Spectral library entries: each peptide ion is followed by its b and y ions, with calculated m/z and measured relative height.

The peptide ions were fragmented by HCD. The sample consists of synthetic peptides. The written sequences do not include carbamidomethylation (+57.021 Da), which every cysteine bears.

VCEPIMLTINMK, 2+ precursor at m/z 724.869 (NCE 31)
147.113 73 y(1)
260.106 99 b(2)
278.153 10 y(2)
389.149 21 b(3)
392.196 69 y(3)
482.272 17 y(8)^2
505.280 21 y(4)
530.798 2 y(9)^2
599.286 15 b(5)
606.328 58 y(5)
675.335 3 y(11)^2
719.412 31 y(6)
730.326 3 b(6)
850.453 100 y(7)
944.458 1 b(8)
963.537 7 y(8)
1060.589 90 y(9)
1189.632 23 y(10)
1349.663 16 y(11)

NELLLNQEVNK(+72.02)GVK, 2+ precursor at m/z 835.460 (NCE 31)
147.113 100 y(1)
244.093 41 b(2)
246.181 42 y(2)
303.203 5 y(3)
357.177 62 b(3)
470.261 16 b(4)
487.269 3 y(8)^2
503.319 4 y(4)
583.345 1 b(5)
600.833 4 y(10)^2
617.362 18 y(5)
684.362 1 b(11)^2
697.388 1 b(6)
716.430 6 y(6)
762.407 2 b(13)^2
825.446 1 b(7)
845.473 13 y(7)
973.531 9 y(8)
1053.557 1 b(9)
1087.574 31 y(9)
1200.658 21 y(10)
1313.742 13 y(11)
1426.826 1 y(12)

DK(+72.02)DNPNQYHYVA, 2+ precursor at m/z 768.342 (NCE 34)
189.123 6 y(2)
316.150 100 b(2)
352.187 2 y(3)
431.177 70 b(3)
489.246 42 y(4)
545.220 12 b(4)
592.752 4 b(9)^2
642.273 5 b(5)
652.309 16 y(5)
780.367 7 y(6)
884.374 3 b(7)
894.410 10 y(7)
991.463 52 y(8)
1105.506 14 y(9)
1220.533 21 y(10)

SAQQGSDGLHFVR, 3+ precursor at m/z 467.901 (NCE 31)
159.076 100 b(2)
175.119 55 y(1)
274.187 12 y(2)
279.661 15 y(4)^2
287.135 6 b(3)
364.714 21 y(6)^2
415.194 1 b(4)
421.256 27 y(3)
422.227 25 y(7)^2
465.743 2 y(8)^2
494.254 36 y(9)^2
558.283 4 y(10)^2
558.315 22 y(4)
614.291 16 b(12)^2
671.399 3 y(5)
728.420 13 y(6)
843.447 5 y(7)
844.380 2 b(9)
930.479 3 y(8)
987.501 10 y(9)

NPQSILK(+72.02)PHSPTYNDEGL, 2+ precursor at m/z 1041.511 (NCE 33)
132.102 6 y(1)
189.123 6 y(2)
212.103 15 b(2)
340.162 31 b(3)
427.194 30 b(4)
540.278 17 b(5)
636.341 10 b(11)^2
653.362 20 b(6)
853.478 17 b(7)
908.400 36 y(8)
995.432 17 y(9)
1132.491 27 y(10)
1229.543 100 y(11)
1429.659 22 y(12)
1535.785 6 b(13)
1542.743 24 y(13)
1742.859 8 y(15)

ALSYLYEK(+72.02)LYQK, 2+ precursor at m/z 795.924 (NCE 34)
147.113 88 y(1)
185.128 100 b(2)
272.160 69 b(3)
275.171 29 y(2)
435.224 17 b(4)
438.235 58 y(3)
551.319 43 y(4)
751.435 39 y(5)
880.477 41 y(6)
1043.541 59 y(7)
1156.625 21 y(8)

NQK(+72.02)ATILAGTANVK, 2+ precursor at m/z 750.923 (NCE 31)
147.113 88 y(1)
243.109 78 b(2)
360.224 32 y(3)
431.261 15 y(4)
443.225 99 b(3)
514.262 44 b(4)
532.309 20 y(5)
589.330 72 y(6)
628.336 4 b(12)^2
660.367 100 y(7)
773.452 98 y(8)
841.478 3 b(7)
886.536 28 y(9)
969.536 8 b(9)
987.583 73 y(10)
1058.620 89 y(11)
1255.664 2 b(12)
1258.737 44 y(12)

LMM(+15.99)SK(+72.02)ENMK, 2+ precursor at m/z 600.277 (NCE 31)
147.113 38 y(1)
245.132 46 b(2)
278.153 10 y(2)
340.161 1 b(5)^2
392.196 53 y(3)
404.697 1 y(6)^2
461.704 1 b(7)^2
478.215 22 y(7)^2
521.239 41 y(4)
543.735 28 y(8)^2
679.315 4 b(5)
721.355 22 y(5)
808.387 94 y(6)
922.401 2 b(7)
955.422 100 y(7)
1053.441 2 b(8)
1086.463 15 y(8)

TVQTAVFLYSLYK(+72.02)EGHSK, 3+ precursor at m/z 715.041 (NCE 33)
147.113 46 y(1)
201.123 60 b(2)
234.145 20 y(2)
329.182 19 b(3)
371.204 23 y(3)
428.225 43 y(4)
460.727 13 y(7)^2
557.268 44 y(5)
757.384 57 y(6)
772.393 30 y(12)^2
920.447 95 y(7)
1033.531 35 y(8)
1120.563 100 y(9)
1283.627 97 y(10)
1396.711 37 y(11)
1543.779 38 y(12)

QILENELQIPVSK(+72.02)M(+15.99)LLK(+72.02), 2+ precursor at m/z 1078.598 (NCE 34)
219.134 10 y(1)
242.150 17 b(2)
332.218 7 y(2)
355.234 14 b(3)
727.362 6 b(6)
969.534 13 b(16)^2
1075.607 95 y(8)
1188.691 92 y(9)
1316.749 80 y(10)
1429.833 100 y(11)

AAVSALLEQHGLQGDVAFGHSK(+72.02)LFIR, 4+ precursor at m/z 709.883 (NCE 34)
143.081 68 b(2)
175.119 49 y(1)
242.150 31 b(3)
288.203 16 y(2)
329.182 19 b(4)
400.219 13 b(5)
418.255 3 y(6)^2
435.271 18 y(3)
486.785 45 y(7)^2
513.303 6 b(6)
515.296 23 y(8)^2
539.288 3 b(11)^2
548.355 18 y(4)
588.830 36 y(9)^2
624.348 24 y(10)^2
652.015 29 y(17)^3
673.883 35 y(11)^2
688.370 3 b(14)^2
731.396 3 y(12)^2
737.715 13 y(19)^3
748.472 26 y(5)
759.907 30 y(13)^2
763.726 3 b(22)^3
775.410 43 y(20)^3
813.104 32 y(21)^3
823.936 16 y(14)^2
835.504 91 y(6)
836.783 30 y(22)^3
865.794 52 y(23)^3
880.478 13 y(15)^2
898.817 7 y(24)^3
908.989 67 y(16)^2
932.981 3 b(19)^2
972.562 42 y(7)
977.518 71 y(17)^2
1029.584 100 y(8)
1041.548 9 y(18)^2
1077.569 13 b(11)
1106.069 25 y(19)^2
1162.611 21 y(20)^2
1176.652 70 y(9)
1247.690 56 y(10)
1346.758 12 y(11)
1461.785 6 y(12)
1518.806 21 y(13)
1646.865 7 y(14)
1816.970 6 y(16)

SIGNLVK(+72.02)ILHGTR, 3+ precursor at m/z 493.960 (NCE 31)
175.119 24 y(1)
201.123 73 b(2)
235.627 6 y(4)^2
258.145 13 b(3)
276.167 10 y(2)
292.169 4 y(5)^2
333.188 48 y(3)
348.711 5 y(6)^2
372.188 5 b(4)
448.769 44 y(7)^2
449.274 23 b(8)^2
470.247 53 y(4)
485.272 26 b(5)
498.303 43 y(8)^2
554.846 31 y(9)^2
583.331 70 y(5)
584.340 28 b(6)
611.867 4 y(10)^2
640.378 100 y(11)^2
696.415 71 y(6)
696.920 1 y(12)^2
784.456 1 b(7)
896.531 82 y(7)
897.540 44 b(8)
995.600 38 y(8)
1108.684 5 y(9)

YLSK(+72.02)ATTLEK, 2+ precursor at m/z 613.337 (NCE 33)
147.113 15 y(1)
276.155 7 y(2)
277.155 22 b(2)
364.187 3 b(3)
389.239 8 y(3)
431.748 3 y(7)^2
475.264 4 y(8)^2
475.763 2 b(8)^2
490.287 12 y(4)
531.806 3 y(9)^2
564.303 1 b(4)
591.335 21 y(5)
662.372 45 y(6)
862.488 17 y(7)
949.520 100 y(8)
950.519 34 b(8)
1062.604 11 y(9)